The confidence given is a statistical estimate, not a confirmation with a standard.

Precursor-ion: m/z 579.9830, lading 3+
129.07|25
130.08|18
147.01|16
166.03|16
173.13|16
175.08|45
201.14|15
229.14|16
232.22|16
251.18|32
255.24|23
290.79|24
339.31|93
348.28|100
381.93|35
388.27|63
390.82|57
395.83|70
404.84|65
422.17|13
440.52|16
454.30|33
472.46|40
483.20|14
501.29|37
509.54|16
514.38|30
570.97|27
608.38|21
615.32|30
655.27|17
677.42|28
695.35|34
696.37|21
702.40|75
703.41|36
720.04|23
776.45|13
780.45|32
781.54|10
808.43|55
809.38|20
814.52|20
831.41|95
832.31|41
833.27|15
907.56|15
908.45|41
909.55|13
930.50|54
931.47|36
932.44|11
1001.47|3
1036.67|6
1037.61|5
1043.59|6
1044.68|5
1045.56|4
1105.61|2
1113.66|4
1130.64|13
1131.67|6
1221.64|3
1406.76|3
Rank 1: QRHSVSIVESNLGVGR
Assignment confidence: 99%
Mods: none | Elemental formula: C72H124N26O24 | Theoretical neutral mass: 1736.9282 Da | Mass error: -0.6 ppm | Backbone bonds with an ion: 13 of 15 | From protein: Rap guanine nucleotide exchange factor 2 (Rapgef2, Q8CHG7) | Position in protein: 1172-1187 | Organism: Mus musculus | Neutral mass: 1736.927 Da | Residues the ladder does not order: Q1-H3
Peaks accounted for: 175.08 is y1 +R, 232.22 is y2 +G, 166.03 is y3^2 +V, 388.27 is y4 +G, 501.29 is y5 +L, 251.18 is y5^2, 615.32 is y6 +N, 702.40 is y7 +S, 831.41 is y8 +E, 930.50 is y9 +V, 1043.59 is y10 +I, 1130.64 is y11 +S, 422.17 is b3 +QRH, 255.24 is b4^2 +S, 608.38 is b5 +V, 695.35 is b6 +S, 348.28 is b6^2, 808.43 is b7 +I, 404.84 is b7^2, 907.56 is b8 +V, 454.30 is b8^2, 1036.67 is b9 +E, 483.20 is y5-18, 1113.66 is y11-17, 677.42 is b6-18, 1105.61 is b10-18, 780.45 is a7, 703.41 is y7+i, 809.38 is b7+i, 832.31 is y8+i, 931.47 is y9+i, 1037.61 is b9+i, 1044.68 is y10+i, 1131.67 is y11+i

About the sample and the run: The sample comes from Mus musculus. Experimental condition: strain: Swiss; material: brain synaptic membrane fraction; time: postnatal day 15. Protease for the digest: trypsin. Instrument and fragmentation method: Orbitrap Fusion, HCD. Fragment m/z values are accurate only to about 0.5.